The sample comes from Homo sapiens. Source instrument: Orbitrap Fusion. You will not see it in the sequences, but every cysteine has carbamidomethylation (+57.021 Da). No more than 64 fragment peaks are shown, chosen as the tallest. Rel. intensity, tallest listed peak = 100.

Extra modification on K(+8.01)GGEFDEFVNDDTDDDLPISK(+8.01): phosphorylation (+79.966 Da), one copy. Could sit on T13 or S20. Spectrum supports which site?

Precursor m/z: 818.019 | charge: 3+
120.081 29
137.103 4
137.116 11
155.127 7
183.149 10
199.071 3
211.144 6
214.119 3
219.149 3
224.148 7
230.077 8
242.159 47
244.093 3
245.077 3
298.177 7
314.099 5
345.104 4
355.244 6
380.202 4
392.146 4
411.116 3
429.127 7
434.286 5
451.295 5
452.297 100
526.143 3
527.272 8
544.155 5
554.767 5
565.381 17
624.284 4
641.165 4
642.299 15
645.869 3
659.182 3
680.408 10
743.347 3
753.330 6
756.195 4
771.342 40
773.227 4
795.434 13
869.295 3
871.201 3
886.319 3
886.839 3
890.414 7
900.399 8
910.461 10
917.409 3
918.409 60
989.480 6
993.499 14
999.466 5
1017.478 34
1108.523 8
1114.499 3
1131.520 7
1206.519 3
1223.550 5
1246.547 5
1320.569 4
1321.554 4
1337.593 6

Localized to T13: K(+8.01)GGEFDEFVNDDT(+79.97)DDDLPISK(+8.01). On the basis of y2 at 242.159, y4 at 452.297 and y5 at 565.381, the site that fits is T13, not S20.

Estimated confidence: high, 99%
Ions assigned:
| m/z | ion |
|---|---|
| 120.081 | immonium F |
| 137.116 | y1-H2O |
| 155.127 | y1 |
| 183.149 | LP-CO internal |
| 211.144 | LP internal |
| 214.119 | VN internal |
| 224.148 | y2-H2O |
| 230.077 | ND internal |
| 242.159 | y2 |
| 244.093 | GGE internal |
| 245.077 | DE internal |
| 298.177 | PIS internal |
| 345.104 | NDD internal |
| 355.244 | y3 |
| 380.202 | b4 |
| 392.146 | EFD internal |
| 434.286 | y4-H2O |
| 452.297 | y4 |
| 527.272 | b5 |
| 554.767 | y10-H3PO4^2 |
| 565.381 | y5 |
| 624.284 | b6-H2O |
| 642.299 | b6 |
| 680.408 | y6 |
| 743.347 | a7 |
| 753.330 | b7-H2O |
| 771.342 | b7 |
| 795.434 | y7 |
| 890.414 | a8 |
| 900.399 | b8-H2O |
| 910.461 | y8 |
| 918.409 | b8 |
| 989.480 | a9 |
| 993.499 | y9-H3PO4 |
| 999.466 | b9-H2O |
| 1017.478 | b9 |
| 1108.523 | y10-H3PO4 |
| 1114.499 | b10-NH3 |
| 1131.520 | b10 |
| 1223.550 | y11-H3PO4 |
| 1246.547 | b11 |
| 1337.593 | y12-H3PO4 |